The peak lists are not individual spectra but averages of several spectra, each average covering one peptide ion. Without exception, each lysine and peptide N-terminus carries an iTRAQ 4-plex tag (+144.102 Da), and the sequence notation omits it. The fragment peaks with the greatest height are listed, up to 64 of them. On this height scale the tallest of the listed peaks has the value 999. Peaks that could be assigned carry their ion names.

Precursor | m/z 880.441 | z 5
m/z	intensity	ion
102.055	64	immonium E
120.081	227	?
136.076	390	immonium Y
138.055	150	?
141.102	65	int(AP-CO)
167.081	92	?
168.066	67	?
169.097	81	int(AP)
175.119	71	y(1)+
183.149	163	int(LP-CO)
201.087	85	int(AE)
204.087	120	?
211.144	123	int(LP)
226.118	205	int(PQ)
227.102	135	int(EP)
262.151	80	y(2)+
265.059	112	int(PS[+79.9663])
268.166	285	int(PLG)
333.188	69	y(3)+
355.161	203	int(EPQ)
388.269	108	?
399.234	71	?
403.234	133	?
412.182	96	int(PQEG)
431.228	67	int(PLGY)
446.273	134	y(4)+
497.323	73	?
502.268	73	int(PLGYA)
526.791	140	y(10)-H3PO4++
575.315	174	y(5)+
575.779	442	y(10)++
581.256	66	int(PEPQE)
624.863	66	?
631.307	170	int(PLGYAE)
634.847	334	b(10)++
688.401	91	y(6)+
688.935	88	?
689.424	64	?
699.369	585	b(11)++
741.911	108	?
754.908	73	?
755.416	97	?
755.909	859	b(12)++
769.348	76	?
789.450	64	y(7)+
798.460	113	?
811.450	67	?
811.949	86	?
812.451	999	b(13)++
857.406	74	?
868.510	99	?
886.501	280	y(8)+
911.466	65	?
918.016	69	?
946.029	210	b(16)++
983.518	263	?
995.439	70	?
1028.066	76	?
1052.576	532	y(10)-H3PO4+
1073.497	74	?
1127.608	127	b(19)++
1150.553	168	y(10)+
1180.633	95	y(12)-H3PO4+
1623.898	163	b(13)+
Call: GVHKEGSLGDELLPLGYAEPEPQEGASAGAPS[+79.9663]PTLELASR
Posterior probability: 90%
Not ruled out: nothing close
Modified residues: phosphorylation on S32; From protein: BTB/POZ domain-containing protein KCTD12 (Kctd12, Q6WVG3); Position in protein: 147-186

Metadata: The sample analysed here came from Mus musculus. Fragmentation mode: HCD.